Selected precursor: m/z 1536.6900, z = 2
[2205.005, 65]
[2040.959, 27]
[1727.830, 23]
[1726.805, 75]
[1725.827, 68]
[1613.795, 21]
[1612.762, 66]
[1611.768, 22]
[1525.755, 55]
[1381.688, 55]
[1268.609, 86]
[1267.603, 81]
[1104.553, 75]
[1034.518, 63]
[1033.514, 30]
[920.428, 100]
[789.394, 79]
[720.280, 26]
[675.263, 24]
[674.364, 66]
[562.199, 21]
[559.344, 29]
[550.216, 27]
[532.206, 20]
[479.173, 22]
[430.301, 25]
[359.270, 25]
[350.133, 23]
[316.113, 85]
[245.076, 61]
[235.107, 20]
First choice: SFDEASTMYDSLNSGSIYALMDDEAVLK (99%)
Modifications: none
Calculated monoisotopic mass: 3071.3627 Da
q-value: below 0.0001
Protein match: ABC transporter substrate-binding protein/permease (IGS65_004085, A0AAX1K5A2)
Precursor neutral mass: 3071.365 Da
Stretches of unproven order: S1-F2, S6-Y9, D10-L12, S14-I17, V26-K28
Fragment assignments: b2 (235.107) | internal DE (245.076) | internal DEA (316.113) | b3 (350.133) | y3 (359.270) | y4 (430.301) | b4 (479.173) | b5-H2O (532.206) | b5 (550.216) | y5 (559.344) | y6 (674.364) | b7-H2O (720.280) | y7 (789.394) | y8 (920.428) | y9 (1033.514) | y10 (1104.553) | y11 (1267.603) | y11 13C (1268.609) | y15 (1611.768) | y16 (1725.827) | y19 (2040.959)

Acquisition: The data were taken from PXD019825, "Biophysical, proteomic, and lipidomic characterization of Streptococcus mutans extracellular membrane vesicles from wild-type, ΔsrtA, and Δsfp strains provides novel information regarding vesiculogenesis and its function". Organism: Streptococcus mutans serotype C. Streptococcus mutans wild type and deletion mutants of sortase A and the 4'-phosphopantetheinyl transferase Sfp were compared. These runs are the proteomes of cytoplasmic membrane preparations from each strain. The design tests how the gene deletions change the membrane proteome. Experimental condition: material: cytoplasmic membrane; medium: Terleckyj defined medium; genotype: srtA deletion. For digestion, trypsin was used. Spectra were acquired on Q Exactive HF.